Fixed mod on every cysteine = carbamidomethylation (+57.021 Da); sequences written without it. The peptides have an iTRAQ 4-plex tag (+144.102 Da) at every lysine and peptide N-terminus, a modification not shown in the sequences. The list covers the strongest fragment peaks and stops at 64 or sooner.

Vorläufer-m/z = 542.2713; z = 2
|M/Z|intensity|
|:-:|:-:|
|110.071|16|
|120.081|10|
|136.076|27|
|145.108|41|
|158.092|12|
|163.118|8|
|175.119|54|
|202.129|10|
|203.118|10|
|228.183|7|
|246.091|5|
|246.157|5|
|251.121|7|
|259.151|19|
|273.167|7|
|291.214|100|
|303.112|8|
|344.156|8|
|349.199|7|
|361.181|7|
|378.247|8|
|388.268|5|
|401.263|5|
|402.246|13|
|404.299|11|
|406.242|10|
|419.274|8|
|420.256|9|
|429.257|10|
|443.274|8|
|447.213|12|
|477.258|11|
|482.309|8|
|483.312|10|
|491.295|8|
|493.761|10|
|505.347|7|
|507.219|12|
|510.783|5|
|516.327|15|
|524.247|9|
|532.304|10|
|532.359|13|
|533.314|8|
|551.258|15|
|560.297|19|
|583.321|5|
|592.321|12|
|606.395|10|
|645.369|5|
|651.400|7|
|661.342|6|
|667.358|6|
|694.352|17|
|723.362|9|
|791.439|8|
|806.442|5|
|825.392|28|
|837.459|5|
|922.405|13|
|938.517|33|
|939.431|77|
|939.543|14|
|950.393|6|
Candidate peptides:
* NMGLYGER (prob. 99%)
Mods: only the fixed ones | Molecular formula: C43[13C]3H74N13[15N]O14S | Mass error: -1.9 ppm | Explained intensity: 32% | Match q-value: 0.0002 | Protein match: Aspartate aminotransferase, mitochondrial (Got2, P05202) | Position in protein: 280-287 | Protein's organism: Mus musculus | Precursor neutral mass: 1082.528 Da
Peak annotations: 175.119: y(1), 361.181: y(3), 524.247: y(4), 694.352: y(6), 825.392: y(7), 259.151: b(1), 447.213: b(3), 560.297: b(4), 723.362: b(5), 158.092: y(1)-NH3, 344.156: y(3)-NH3, 507.219: y(4)-NH3, 532.304: a(4), 136.076: immonium Y, 145.108: tag ion

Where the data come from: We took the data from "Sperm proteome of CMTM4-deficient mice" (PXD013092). Sample from Mus musculus. Experimental condition: material: sperm; itraq mix: Cmtm4 knockout and wild type. The proteins underwent trypsin digestion. Analysis was carried out on Q Exactive.